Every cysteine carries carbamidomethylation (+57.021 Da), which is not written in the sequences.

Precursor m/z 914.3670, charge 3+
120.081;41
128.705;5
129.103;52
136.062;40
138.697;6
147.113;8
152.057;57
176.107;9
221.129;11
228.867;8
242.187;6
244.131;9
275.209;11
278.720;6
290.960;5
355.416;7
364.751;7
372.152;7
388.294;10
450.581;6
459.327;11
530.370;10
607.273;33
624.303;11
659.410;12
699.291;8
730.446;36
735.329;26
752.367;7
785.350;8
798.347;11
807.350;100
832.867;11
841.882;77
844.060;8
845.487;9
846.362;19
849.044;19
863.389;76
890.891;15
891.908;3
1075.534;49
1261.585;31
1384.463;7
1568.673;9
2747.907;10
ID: FTDKDQQPS[+79.9663]GS[+79.9663]EGEDDDAEAALKK
Estimated confidence: 99%
PTMs: phosphorylation on S9 and phosphorylation on S11
Error: +0.1 ppm
Precursor neutral mass: 2740.079 Da
Peak annotations: [(863.389, "b_7"), (129.103, "y_1-H2O"), (1075.534, "y_10"), (120.081, "immonium F"), (730.446, "y_7"), (607.273, "b_5"), (1261.585, "y_12"), (735.329, "b_6"), (846.362, "b_7-NH3"), (659.410, "y_6"), (459.327, "y_4"), (221.129, "a_2"), (275.209, "y_2"), (388.294, "y_3"), (530.370, "y_5"), (244.131, "int(DK)"), (845.487, "y_8"), (147.113, "y_1"), (372.152, "int(DQQ)"), (242.187, "int(LK)")]

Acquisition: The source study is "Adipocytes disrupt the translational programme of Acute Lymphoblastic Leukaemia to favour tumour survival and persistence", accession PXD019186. The sample derives from Homo sapiens. The study asks how bone marrow adipocytes change the signalling of acute lymphoblastic leukaemia cells. Nalm-6 cells were co-cultured with 3T3-L1 adipocytes or pre-adipocytes for 24 or 72 h, then profiled by label-free phosphoproteomics. There were two biological replicates per condition, each injected twice. Recorded for this sample: strain: Nalm-6; material: leukaemia cells isolated from co-culture; health: acute lymphoblastic leukaemia; medium: RPMI 1640 with 10% FBS; extract: phosphopeptides (TiO2 enrichment). Protease used: trypsin. Instrument of acquisition: Q Exactive.